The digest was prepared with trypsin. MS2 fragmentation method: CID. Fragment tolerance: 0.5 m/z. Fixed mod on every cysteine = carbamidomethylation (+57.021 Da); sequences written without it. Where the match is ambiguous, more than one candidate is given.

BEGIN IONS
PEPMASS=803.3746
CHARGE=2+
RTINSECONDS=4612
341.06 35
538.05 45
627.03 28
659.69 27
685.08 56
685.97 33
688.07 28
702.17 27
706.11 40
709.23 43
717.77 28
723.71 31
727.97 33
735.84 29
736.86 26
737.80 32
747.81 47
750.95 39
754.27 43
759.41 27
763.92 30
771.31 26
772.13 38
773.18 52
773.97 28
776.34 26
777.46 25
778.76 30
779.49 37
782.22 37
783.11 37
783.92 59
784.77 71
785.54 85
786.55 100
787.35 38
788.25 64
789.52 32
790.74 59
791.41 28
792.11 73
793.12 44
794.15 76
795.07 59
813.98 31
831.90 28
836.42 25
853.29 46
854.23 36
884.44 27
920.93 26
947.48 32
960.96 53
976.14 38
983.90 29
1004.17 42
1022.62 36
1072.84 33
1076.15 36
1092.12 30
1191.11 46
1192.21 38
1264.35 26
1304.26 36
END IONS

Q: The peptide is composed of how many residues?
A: Residue count: 13.

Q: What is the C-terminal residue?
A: Arginine, R.

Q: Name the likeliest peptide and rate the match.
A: TSILDDFEFYEAR
Posterior probability: 99%
Alternative assignments: none found

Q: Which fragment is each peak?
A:
538.05 → y4
627.03 → b6-H2O
685.08 → y5
685.97 → y5 13C
709.23 → y11(2+)
792.11 → b7
793.12 → b7 13C
794.15 → prec-H2O(2+)
1076.15 → y8
1304.26 → y10